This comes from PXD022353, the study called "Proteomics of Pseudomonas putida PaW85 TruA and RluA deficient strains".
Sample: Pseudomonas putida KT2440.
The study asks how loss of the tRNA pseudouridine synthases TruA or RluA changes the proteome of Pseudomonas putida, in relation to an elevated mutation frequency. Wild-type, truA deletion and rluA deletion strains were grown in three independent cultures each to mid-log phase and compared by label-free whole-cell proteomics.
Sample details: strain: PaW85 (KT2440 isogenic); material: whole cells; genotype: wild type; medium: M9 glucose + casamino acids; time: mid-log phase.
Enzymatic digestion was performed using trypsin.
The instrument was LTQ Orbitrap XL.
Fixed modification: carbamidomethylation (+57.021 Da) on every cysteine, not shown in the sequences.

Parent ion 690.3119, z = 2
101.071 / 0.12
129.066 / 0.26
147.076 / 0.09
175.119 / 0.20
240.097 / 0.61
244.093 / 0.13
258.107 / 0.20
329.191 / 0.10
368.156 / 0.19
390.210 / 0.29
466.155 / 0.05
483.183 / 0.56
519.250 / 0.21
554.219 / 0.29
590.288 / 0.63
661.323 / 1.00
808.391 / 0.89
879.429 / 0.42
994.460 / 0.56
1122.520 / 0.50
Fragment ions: Q immonium at 101.071, y(1) at 175.119, b(2)-H2O at 240.097, int. QD at 244.093, b(2) at 258.107, b(3)-H2O at 368.156, y(3) at 390.210, b(4)-H2O at 483.183, y(4) at 519.250, b(5)-H2O at 554.219, y(5) at 590.288, y(6) at 661.323, y(7) at 808.391, y(8) at 879.429, y(9) at 994.460, y(10) at 1122.520
Call: EQQDAFAAESQR
Chance of being right: 99%
Mods: none
Elemental formula: C56H86N18O23
Calculated mass: 1378.6113 Da
Error: -1.5 ppm
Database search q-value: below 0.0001
Protein: Acetyl-CoA acetyltransferase (yqeF, Q88E32)
Protein's organism: Pseudomonas putida
Observed mass: 1378.609 Da